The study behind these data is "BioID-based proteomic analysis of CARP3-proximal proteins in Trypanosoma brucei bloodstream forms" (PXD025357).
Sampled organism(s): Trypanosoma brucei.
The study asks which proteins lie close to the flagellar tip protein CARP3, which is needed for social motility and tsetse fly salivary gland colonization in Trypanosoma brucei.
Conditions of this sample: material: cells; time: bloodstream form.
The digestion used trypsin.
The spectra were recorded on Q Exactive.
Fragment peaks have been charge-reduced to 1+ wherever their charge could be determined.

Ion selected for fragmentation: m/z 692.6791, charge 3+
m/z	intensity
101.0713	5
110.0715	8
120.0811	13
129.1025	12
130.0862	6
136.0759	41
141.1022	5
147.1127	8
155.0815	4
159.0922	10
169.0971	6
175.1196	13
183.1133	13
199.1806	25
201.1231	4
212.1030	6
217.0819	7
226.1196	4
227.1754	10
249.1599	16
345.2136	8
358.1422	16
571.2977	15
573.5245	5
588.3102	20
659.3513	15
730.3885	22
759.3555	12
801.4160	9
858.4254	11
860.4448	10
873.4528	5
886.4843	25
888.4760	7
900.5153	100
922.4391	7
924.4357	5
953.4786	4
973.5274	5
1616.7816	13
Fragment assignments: {"120.0811": "F immonium", "141.1022": "a2", "169.0971": "b2", "175.1196": "y1", "588.3102": "y5", "659.3513": "y6", "730.3885": "y7", "801.4160": "y8"}
Best candidate: APTLFKEEEETAAAGENLR
Assignment confidence: fairly confident
Modified residues: none
Formula: C89H142N24O33
Monoisotopic mass: 2075.0171 Da
Precursor error: -0.8 ppm
Matched intensity: 19%
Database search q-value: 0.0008
Protein match: Nucleoporin (Tb10.6k15.1530, Q38A83)
Organism: Trypanosoma brucei
Order taken from the database: A1-P2, T3-T11, G15-L18